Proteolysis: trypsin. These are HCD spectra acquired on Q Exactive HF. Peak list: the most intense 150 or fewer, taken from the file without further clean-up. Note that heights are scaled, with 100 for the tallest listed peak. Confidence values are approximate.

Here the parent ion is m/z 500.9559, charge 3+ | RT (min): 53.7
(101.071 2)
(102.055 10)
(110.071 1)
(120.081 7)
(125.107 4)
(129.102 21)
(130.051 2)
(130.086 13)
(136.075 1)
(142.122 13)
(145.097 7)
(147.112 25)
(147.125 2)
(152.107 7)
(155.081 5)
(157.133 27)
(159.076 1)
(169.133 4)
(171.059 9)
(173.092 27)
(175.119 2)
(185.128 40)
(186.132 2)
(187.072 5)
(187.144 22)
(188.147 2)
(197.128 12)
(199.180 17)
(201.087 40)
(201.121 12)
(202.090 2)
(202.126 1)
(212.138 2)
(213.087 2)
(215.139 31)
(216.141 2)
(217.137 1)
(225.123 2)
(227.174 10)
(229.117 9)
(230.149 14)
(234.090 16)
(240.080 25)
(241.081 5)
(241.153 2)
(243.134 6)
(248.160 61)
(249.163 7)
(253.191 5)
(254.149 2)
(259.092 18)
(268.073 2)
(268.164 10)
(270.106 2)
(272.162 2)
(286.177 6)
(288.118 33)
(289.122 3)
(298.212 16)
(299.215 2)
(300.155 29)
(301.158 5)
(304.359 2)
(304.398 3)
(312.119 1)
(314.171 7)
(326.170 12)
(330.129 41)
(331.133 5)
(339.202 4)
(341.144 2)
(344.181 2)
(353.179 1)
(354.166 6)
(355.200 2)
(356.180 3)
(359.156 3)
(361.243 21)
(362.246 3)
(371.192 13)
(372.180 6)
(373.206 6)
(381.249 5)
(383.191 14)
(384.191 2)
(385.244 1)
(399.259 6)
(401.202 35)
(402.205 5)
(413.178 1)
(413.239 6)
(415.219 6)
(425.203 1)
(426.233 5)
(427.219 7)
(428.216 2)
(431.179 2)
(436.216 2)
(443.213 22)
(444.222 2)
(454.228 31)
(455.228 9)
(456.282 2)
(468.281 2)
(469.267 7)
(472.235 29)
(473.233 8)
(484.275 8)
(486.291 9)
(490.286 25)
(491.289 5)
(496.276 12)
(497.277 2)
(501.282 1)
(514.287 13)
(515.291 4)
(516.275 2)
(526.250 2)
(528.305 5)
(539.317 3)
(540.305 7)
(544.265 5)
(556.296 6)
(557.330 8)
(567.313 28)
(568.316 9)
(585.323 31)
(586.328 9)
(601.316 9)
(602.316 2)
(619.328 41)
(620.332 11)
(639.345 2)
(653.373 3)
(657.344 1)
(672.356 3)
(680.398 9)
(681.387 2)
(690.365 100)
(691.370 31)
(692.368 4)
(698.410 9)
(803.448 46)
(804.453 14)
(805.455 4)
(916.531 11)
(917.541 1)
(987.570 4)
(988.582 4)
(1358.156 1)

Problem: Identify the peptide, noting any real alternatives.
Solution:
- LTADIALLAEEITK [high, 99%]

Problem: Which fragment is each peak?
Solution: 147.112 = y1 +K, 248.160 = y2 +T, 361.243 = y3 +I, 490.286 = y4 +E, 619.328 = y5 +E, 690.365 = y6 +A, 803.448 = y7 +L, 916.531 = y8 +L, 987.570 = y9 +A, 215.139 = b2 +LT, 286.177 = b3 +A, 401.202 = b4 +D, 514.287 = b5 +I, 585.323 = b6 +A, 698.410 = b7 +L, 129.102 = y1-H2O, 130.086 = y1-NH3, 230.149 = y2-H2O, 601.316 = y5-H2O, 672.356 = y6-H2O, 197.128 = b2-H2O, 268.164 = b3-H2O, 383.191 = b4-H2O, 496.276 = b5-H2O, 567.313 = b6-H2O, 680.398 = b7-H2O, 187.144 = a2, 373.206 = a4, 486.291 = a5, 557.330 = a6, 145.097 = int. TA-CO, 155.081 = int. TA-H2O, 157.133 = int. IA-CO, 159.076 = int. AD-CO, 173.092 = int. TA, 185.128 = int. IA, 187.072 = int. AD, 199.180 = int. LL-CO, 201.087 = int. AE, 201.121 = int. DI-CO, 225.123 = int. EI-H2O, 227.174 = int. LL, 229.117 = int. DI, 241.081 = int. EE-H2O, 243.134 = int. EI, 259.092 = int. EE, 270.106 = int. TAD-H2O, 288.118 = int. TAD, 298.212 = int. IAL, 300.155 = int. ADI, 312.119 = int. AEE-H2O, 314.171 = int. LAE, 326.170 = int. EIT-H2O, 330.129 = int. AEE, 344.181 = int. EIT, 371.192 = int. ADIA, 413.239 = int. DIAL, 443.213 = int. LAEE, 102.055 = imm(E), 186.132 = int. IA 13C, 188.147 = a2 13C, 202.090 = int. AE 13C, 202.126 = int. DI-CO 13C, 216.141 = b2 13C, 249.163 = y2 13C, 289.122 = int. TAD 13C, 299.215 = int. IAL 13C, 301.158 = int. ADI 13C, 331.133 = int. AEE 13C, 362.246 = y3 13C, 384.191 = b4-H2O 13C, 402.205 = b4 13C, 491.289 = y4 13C, 497.277 = b5-H2O 13C, 515.291 = b5 13C, 568.316 = b6-H2O 13C, 586.328 = b6 13C, 602.316 = y5-H2O 13C, 620.332 = y5 13C, 691.370 = y6 13C, 692.368 = y6 13C2, 804.453 = y7 13C, 805.455 = y7 13C2, 917.541 = y8 13C, 988.582 = y9 13C